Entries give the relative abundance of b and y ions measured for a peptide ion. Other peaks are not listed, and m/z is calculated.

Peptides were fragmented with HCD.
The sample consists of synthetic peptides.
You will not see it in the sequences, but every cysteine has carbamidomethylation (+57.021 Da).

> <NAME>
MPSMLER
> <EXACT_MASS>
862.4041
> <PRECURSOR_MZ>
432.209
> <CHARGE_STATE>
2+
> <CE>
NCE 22
175.119 = 39 y1
229.101 = 79 b2
304.162 = 13 y2
316.133 = 26 b3
318.163 = 13 y5++
366.689 = 999 y6++
417.246 = 66 y3
548.286 = 66 y4
635.318 = 355 y5
732.371 = 683 y6
$$$$

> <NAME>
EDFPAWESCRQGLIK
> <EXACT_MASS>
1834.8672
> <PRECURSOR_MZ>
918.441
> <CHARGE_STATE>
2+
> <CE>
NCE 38
147.113 = 430 y1
245.077 = 999 b2
260.197 = 250 y2
392.145 = 140 b3
430.302 = 80 y4
489.198 = 70 b4
558.361 = 50 y5
560.235 = 60 b5
638.827 = 140 y10++
674.346 = 150 y11++
714.462 = 90 y6
722.872 = 320 y12++
796.406 = 80 y13++
874.493 = 120 y7
961.525 = 689 y8
1090.567 = 749 y9
1276.647 = 689 y10
1347.684 = 549 y11
1444.737 = 569 y12
1463.601 = 70 b12
$$$$

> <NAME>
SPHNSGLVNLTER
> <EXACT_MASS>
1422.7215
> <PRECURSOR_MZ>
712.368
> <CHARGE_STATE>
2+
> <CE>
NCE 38
175.119 = 400 y1
185.092 = 70 b2
322.151 = 140 b3
405.209 = 90 y3
436.194 = 40 b4
518.293 = 70 y4
523.226 = 10 b5
620.326 = 220 y11++
625.312 = 40 b12++
632.336 = 190 y5
668.852 = 20 y12++
731.405 = 200 y6
844.489 = 70 y7
901.510 = 340 y8
988.542 = 749 y9
1102.585 = 999 y10
1239.644 = 190 y11
$$$$

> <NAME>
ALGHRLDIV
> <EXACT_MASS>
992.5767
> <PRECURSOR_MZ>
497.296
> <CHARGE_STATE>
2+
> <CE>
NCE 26
118.086 = 100 y1
185.128 = 200 b2
231.170 = 100 y2
242.150 = 30 b3
324.701 = 20 b6++
376.724 = 140 y6++
379.209 = 30 b4
382.214 = 999 b7++
405.235 = 500 y7++
438.756 = 599 b8++
461.777 = 270 y8++
535.310 = 40 b5
615.382 = 100 y5
648.394 = 40 b6
752.441 = 100 y6
763.421 = 360 b7
809.463 = 969 y7
876.505 = 170 b8
922.547 = 40 y8
$$$$

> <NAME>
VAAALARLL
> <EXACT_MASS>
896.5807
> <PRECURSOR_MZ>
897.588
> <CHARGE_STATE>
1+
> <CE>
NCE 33
171.113 = 80 b2
242.150 = 310 b3
245.186 = 60 y2
313.187 = 470 b4
401.287 = 110 y3
426.271 = 360 b5
472.324 = 80 y4
497.308 = 210 b6
653.409 = 999 b7
656.445 = 90 y6
766.493 = 360 b8
$$$$

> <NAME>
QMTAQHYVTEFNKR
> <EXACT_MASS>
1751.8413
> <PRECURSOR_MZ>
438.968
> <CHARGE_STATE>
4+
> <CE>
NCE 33
175.119 = 509 y1
209.132 = 50 y3++
260.106 = 40 b2
282.666 = 390 y4++
303.214 = 330 y2
347.188 = 70 y5++
349.158 = 20 b6++
361.154 = 20 b3
397.711 = 420 y6++
398.540 = 350 y9+++
417.257 = 789 y3
441.226 = 30 y10+++
447.246 = 270 y7++
464.905 = 220 y11+++
498.588 = 220 y12+++
528.777 = 380 y8++
564.325 = 899 y4
595.269 = 20 b10++
597.307 = 709 y9++
661.336 = 80 y10++
693.368 = 559 y5
696.855 = 120 y11++
747.378 = 100 y12++
794.416 = 999 y6
893.484 = 400 y7
1056.547 = 290 y8
1193.606 = 30 y9
$$$$